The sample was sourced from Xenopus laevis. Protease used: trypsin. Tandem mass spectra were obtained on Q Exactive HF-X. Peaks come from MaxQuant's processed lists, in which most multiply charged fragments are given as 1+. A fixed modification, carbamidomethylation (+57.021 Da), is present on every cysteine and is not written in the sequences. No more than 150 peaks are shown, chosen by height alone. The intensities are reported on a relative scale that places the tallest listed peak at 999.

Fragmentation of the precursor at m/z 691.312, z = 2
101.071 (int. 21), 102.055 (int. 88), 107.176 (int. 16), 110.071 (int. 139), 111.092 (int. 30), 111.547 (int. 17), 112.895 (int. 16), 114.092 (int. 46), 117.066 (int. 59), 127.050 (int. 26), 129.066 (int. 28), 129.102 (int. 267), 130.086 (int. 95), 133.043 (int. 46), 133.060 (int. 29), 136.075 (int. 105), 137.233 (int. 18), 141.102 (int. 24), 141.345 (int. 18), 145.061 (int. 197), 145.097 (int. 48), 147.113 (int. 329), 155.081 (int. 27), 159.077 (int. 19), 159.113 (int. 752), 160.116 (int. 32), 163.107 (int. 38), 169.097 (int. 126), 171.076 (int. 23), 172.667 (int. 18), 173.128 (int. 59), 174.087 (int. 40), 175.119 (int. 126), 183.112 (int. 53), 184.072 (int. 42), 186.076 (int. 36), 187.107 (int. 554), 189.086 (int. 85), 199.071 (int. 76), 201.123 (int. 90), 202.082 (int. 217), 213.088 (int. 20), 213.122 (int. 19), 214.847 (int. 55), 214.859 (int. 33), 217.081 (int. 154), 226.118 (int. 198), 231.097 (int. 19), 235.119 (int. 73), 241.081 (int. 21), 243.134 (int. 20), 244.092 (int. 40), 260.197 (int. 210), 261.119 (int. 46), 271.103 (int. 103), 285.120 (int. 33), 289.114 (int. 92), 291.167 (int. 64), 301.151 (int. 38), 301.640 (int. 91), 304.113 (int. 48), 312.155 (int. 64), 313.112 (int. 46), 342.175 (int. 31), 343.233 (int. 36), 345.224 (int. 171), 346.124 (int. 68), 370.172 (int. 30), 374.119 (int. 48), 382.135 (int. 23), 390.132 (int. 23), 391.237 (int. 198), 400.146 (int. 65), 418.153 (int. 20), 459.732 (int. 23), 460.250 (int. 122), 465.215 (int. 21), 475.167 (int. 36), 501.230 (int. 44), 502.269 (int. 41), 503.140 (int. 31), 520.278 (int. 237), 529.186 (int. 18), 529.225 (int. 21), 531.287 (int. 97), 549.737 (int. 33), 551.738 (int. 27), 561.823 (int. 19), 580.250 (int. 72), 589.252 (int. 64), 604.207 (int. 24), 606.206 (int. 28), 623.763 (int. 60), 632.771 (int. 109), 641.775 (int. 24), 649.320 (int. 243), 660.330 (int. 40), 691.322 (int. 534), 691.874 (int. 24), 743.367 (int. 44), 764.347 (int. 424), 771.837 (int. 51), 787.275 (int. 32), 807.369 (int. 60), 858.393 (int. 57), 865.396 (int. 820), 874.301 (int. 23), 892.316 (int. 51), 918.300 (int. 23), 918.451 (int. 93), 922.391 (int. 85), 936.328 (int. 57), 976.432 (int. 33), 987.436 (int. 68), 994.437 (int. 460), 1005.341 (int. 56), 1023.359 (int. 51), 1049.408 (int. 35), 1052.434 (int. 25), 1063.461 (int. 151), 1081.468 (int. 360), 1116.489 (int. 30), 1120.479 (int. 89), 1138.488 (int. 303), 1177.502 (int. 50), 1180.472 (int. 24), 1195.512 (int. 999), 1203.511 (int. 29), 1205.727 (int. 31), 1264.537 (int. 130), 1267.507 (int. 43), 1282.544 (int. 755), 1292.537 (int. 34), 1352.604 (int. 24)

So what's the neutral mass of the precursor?
1380.609 Da; that is (m/z − 1.00728) times 2.

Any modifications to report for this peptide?
No, nothing to report.

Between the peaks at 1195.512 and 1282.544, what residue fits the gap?
Difference 87.032, in line with serine (S) (residue mass 87.032).

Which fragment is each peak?
y1 147.11; y2 260.20; y3 391.24; y4 520.28; y5 649.32; y6 764.35; y7 865.40; y8 994.44; y9 1081.47; y10 1138.49; y11 1195.51; y12 1282.54; y12 2+ 641.78; b2 187.11; b4 301.15; y1-H2O 129.10; y1-NH3 130.09; y4-H2O 502.27; y8-H2O 976.43; y9-H2O 1063.46; y10-H2O 1120.48; y11-H2O 1177.50; y11-H2O 2+ 589.25; y12-H2O 1264.54; y12-H2O 2+ 632.77; b2-H2O 169.10; b3-H2O 226.12; b5-H2O 370.17; a2 159.11; internal SG-CO 117.07; internal SG-H2O 127.05; internal SG 145.06; internal SGG-H2O 184.07; internal SE-CO 189.09; internal SE-H2O 199.07; internal SGG 202.08; internal ET-H2O 213.09; internal SE 217.08; internal ET 231.10; internal SGGS 289.11; internal ETD 346.12; internal DEE 374.12; internal EEM 390.13; internal ETDE 475.17; immonium E 102.06; a2 M+1 160.12

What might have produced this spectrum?
VSGGSETDEEMLK, probability 99%